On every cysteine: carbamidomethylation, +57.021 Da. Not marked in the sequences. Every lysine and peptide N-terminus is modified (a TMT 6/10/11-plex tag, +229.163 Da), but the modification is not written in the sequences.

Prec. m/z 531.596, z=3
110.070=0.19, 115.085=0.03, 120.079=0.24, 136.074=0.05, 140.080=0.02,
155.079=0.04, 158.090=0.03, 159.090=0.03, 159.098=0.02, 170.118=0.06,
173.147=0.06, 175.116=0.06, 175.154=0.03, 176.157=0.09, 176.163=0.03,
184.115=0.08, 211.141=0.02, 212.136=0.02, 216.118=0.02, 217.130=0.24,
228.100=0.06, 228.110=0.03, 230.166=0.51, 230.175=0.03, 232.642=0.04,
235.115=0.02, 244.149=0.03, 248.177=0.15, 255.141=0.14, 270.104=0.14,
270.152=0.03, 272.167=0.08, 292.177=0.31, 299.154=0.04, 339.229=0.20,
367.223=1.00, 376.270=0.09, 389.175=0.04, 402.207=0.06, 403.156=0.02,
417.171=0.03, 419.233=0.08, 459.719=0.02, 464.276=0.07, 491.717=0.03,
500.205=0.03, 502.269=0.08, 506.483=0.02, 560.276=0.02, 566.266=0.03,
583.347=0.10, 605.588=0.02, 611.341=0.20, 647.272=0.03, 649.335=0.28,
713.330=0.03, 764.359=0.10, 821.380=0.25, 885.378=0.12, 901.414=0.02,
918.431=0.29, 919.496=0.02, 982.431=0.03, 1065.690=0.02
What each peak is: 175.116 y1 +R, 272.167 y2 +P, 419.233 y3 +F, 566.266 y4 +M[Oxidation], 713.330 y5 +F, 885.378 y7 +GD, 982.431 y8 +P, 491.717 y8^2, 367.223 b1 +H, 184.115 b1^2, 464.276 b2 +P, 232.642 b2^2, 611.341 b3 +F, 158.090 y1-17, 255.141 y2-17, 402.207 y3-17, 502.269 y4-64, 649.335 y5-64, 764.359 y6-64, 821.380 y7-64, 918.431 y8-64, 459.719 y8-64^2, 339.229 a1, 583.347 a3, 155.079 internal PG, 270.104 internal PGD, 417.171 internal FPGD, 110.070 immonium H, 120.079 immonium F, 230.166 tag ion
Matches:
1. HPFPGDFM[Oxidation]FPR [near certain]
PTMs: oxidation on M8
Monoisotopic mass: 1591.7809 Da
Explained intensity: 72%
Cleavages seen: 9 of 10
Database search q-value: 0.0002
Measured neutral mass: 1591.766 Da
Order taken from the database: G5-D6

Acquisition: Source organism: Mus musculus. Sample conditions: run type: fraction series; material: striatum; mixed conditions: vehicle + L-dopa and sitagliptin + L-dopa; fraction: fraction 09. The enzyme used for digestion was trypsin. MS/MS on Orbitrap Exploris 240, fragmentation by HCD.